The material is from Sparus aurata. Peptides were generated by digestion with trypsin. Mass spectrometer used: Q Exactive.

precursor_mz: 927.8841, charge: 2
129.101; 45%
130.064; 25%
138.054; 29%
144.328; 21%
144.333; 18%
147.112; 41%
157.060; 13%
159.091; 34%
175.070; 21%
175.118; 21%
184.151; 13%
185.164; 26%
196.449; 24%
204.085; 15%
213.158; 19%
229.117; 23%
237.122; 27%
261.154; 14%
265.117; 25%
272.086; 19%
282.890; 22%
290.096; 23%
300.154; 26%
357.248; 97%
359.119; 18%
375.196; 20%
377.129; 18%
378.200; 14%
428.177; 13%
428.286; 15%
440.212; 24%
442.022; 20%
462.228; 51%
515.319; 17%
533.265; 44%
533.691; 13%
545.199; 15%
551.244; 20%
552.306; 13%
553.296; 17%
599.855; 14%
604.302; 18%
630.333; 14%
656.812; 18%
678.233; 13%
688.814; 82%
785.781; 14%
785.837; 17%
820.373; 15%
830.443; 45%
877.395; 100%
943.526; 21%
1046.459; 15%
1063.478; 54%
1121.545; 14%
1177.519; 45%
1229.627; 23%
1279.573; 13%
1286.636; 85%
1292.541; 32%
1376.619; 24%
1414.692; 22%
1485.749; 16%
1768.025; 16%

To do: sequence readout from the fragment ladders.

A neutral mass of 1853.754 Da follows from the precursor at m/z 927.8841 with charge 2+.

With water plus a proton (19.018) as the starting point, the y ladder from the C-terminus reads:
y1 147.112: +128.094 = K
y2 261.154: +114.042 = N
y3 375.196: +114.042 = N
y4 462.228: +87.032 = S
y5 533.265: +71.037 = A
y6 604.302: +71.037 = A
y8 820.373: +216.071 = a gap, perhaps D + T, or E + S
y9 877.395: +57.022 = G
y10 1063.478: +186.083 = W
y11 1177.519: +114.041 = N
y12 1292.541: +115.022 = D
Intact peptide (MH+) less the final y ion: 562.22 = an unassigned stretch

Stepping through the b ions from the N-terminus, beginning from a proton (1.007):
b2 175.070: +174.063 = maybe S + S
b3 290.096: +115.026 = D
b4 377.129: +87.033 = S
b6 678.233: +301.104 = a gap, perhaps D + W

Between the cleavages of b 377.129 and y 1292.541, by the precursor mass: 186.10 = W

The steps fix {174.063}DSWDNWG{216.071}AASNNK, where a mass stands for residues that they leave open.

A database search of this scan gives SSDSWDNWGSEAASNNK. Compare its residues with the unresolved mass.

174.063 Da is SS, whose residues add up to 174.064.
216.071 Da is SE, whose residues add up to 216.075.
Whole peptide: calculated 1853.745 Da, measured 1853.754.

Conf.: very strong, 99%
Annotation: 877.395 is y9; 1063.478 is y10; 462.228 is y4; 1177.519 is y11; 129.101 is y1-H2O; 533.265 is y5; 147.112 is y1; 159.091 is immonium W; 1292.541 is y12; 290.096 is b3; 175.070 is b2; 375.196 is y3; 272.086 is b3-H2O; 359.119 is b4-H2O; 604.302 is y6; 377.129 is b4; 545.199 is b5-H2O; 820.373 is y8; 261.154 is y2; 157.060 is b2-H2O; 678.233 is b6
Further peaks fit a co-eluting peptide: LVASAQGGNDISLNNLNR/2 at m/z 928.49, with 175.118 is y1; 213.158 is b2; 630.333 is y5; 830.443 is y7; 943.526 is y8; 1286.636 is y12; 1414.692 is y13